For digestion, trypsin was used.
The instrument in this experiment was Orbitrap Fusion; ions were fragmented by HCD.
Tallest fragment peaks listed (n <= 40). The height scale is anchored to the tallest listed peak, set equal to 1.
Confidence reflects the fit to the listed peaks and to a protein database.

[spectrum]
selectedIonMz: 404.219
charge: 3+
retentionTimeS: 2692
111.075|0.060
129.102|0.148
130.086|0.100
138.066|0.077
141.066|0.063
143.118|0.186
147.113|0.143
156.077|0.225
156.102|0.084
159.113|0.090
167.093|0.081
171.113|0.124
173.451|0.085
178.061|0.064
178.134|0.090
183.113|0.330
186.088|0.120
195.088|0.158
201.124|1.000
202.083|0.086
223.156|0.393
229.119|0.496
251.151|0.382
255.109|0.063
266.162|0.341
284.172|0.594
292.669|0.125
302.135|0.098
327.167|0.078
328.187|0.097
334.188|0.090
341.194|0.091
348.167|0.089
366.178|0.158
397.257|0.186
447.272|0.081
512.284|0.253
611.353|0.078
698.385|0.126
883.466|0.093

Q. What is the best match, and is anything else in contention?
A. {"VEVANSVDLHK": 0.99}

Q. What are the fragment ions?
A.
* 129.10 = y1-H2O
* 130.09 = y1-NH3
* 143.12 = int VA-CO
* 147.11 = y1
* 171.11 = int VA
* 186.09 = int AN
* 201.12 = a2
* 202.08 = int NS
* 223.16 = int LH-CO
* 229.12 = b2
* 251.15 = int LH
* 266.16 = y2-H2O
* 284.17 = y2
* 302.14 = int SVD
* 328.19 = b3
* 366.18 = int DLH
* 397.26 = y3
* 512.28 = y4
* 611.35 = y5
* 698.39 = y6
* 883.47 = y8

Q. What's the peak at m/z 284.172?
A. m/z 284.172 is identified as y2, representing the last 2 residues (HK), charge 1+.